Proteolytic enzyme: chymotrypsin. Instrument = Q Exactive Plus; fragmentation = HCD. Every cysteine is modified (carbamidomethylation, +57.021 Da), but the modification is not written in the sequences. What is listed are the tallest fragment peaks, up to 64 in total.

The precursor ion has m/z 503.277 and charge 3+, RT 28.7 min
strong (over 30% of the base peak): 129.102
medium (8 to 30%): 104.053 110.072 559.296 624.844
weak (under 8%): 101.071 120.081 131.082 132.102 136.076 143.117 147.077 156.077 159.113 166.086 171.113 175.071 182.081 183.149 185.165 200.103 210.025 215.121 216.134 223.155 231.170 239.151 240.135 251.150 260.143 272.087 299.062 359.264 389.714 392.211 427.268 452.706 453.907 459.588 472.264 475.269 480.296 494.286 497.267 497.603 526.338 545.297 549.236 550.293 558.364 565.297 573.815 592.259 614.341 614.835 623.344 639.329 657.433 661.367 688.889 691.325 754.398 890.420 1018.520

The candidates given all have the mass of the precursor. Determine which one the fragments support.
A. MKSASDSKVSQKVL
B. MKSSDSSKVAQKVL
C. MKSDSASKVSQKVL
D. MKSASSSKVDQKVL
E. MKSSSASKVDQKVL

Which one? B, MKSSDSSKVAQKVL.

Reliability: 99%
Matched peaks: {"imm(Q)": 101.071, "imm(M)": 104.053, "y1": 132.102, "y2": 231.170, "b2": 260.143, "y3": 359.264, "int. KVAQ": 427.268, "y9²⁺": 480.296, "precursor-H2O³⁺": 497.267, "precursor-NH3³⁺": 497.603, "b5": 549.236, "y5": 558.364, "y12²⁺": 624.844, "b12²⁺": 639.329, "y6": 657.433, "y13²⁺": 688.889}